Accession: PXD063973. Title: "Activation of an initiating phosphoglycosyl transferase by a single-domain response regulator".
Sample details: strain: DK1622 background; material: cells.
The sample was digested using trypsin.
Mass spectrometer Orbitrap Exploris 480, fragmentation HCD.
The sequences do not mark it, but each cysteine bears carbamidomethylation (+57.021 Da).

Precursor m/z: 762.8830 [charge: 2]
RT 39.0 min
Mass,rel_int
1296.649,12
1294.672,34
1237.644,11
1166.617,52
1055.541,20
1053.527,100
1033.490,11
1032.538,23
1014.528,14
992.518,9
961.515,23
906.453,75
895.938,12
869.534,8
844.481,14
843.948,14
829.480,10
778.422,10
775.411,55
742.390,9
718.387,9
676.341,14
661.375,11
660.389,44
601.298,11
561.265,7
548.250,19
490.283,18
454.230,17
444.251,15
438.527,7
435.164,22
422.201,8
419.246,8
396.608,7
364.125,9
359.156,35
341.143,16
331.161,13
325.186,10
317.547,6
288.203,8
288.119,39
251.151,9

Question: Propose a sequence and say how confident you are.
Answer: TEGALFMN(deam)GLAMLR [very strong, 99%]

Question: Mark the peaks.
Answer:
- 288.119: b3
- 288.203: y2
- 331.161: a4
- 341.143: b4-H2O
- 359.156: b4
- 419.246: y3
- 454.230: b5-H2O
- 490.283: y4
- 601.298: b6-H2O
- 660.389: y6
- 775.411: y7
- 906.453: y8
- 1053.527: y9
- 1166.617: y10
- 1237.644: y11
- 1294.672: y12

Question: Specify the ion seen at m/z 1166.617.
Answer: The m/z 1166.617 peak is y10, meaning the last 10 residues (LFMNGLAMLR), charge 1+.